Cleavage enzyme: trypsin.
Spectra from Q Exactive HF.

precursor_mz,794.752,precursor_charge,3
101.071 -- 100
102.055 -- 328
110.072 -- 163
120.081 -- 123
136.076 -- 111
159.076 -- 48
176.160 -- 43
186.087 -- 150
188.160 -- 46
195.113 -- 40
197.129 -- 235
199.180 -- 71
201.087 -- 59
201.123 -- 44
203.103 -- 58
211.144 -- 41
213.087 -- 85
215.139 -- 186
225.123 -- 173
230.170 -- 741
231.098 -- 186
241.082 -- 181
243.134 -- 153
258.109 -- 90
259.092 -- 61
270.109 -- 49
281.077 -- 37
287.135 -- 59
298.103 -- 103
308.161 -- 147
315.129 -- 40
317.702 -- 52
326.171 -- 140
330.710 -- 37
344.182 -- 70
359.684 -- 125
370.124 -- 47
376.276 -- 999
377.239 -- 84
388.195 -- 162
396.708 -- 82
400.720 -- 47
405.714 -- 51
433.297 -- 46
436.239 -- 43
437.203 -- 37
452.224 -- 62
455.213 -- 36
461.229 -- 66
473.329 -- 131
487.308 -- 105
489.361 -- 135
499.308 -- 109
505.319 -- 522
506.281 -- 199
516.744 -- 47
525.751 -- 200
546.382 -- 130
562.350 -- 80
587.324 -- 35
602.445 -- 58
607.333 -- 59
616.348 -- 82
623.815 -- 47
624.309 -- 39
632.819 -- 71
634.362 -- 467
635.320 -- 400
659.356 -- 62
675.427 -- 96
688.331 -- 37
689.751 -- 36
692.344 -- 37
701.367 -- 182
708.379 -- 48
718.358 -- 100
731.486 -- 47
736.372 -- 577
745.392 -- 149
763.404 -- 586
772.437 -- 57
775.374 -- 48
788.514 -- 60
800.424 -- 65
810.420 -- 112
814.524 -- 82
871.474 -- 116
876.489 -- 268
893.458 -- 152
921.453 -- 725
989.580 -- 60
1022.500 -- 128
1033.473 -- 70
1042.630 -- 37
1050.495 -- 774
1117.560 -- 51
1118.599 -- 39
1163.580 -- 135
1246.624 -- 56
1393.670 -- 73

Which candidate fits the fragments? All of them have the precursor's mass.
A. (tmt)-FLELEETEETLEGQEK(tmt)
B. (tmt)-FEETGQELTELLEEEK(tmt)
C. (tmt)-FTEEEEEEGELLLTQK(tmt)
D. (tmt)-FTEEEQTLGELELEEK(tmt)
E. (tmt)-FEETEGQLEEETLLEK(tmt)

Choice B, (tmt)-FEETGQELTELLEEEK(tmt). Per candidate, the matched b and y ions number 3 for A, 14 for B, 4 for C, 10 for D and 9 for E.

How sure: confident
Identified fragments: 101.07 (immonium Q), 102.06 (immonium E), 120.08 (immonium F), 159.08 (TG internal), 186.09 (GQ internal), 197.13 (LT-H2O internal), 203.10 (ET-CO internal), 213.09 (ET-H2O internal), 215.14 (LT internal), 225.12 (EL-H2O internal), 230.17 (tag ion), 231.10 (ET internal), 241.08 (EE-H2O internal), 243.13 (EL internal), 258.11 (QE internal), 259.09 (EE internal), 287.14 (TGQ internal), 315.13 (GQE internal), 326.17 (ELT-H2O internal), 344.18 (ELT internal), 376.28 (y1), 377.24 (b1), 487.31 (y2-H2O), 505.32 (y2), 506.28 (b2), 607.33 (a3), 616.35 (y3-H2O), 634.36 (y3), 635.32 (b3), 708.38 (a4), 718.36 (b4-H2O), 736.37 (b4), 745.39 (y4-H2O), 763.40 (y4), 876.49 (y5), 893.46 (a6), 921.45 (b6), 989.58 (y6), 1022.50 (a7), 1033.47 (b7-NH3), 1050.50 (b7), 1163.58 (b8), 1246.62 (b9-H2O), 1393.67 (b10)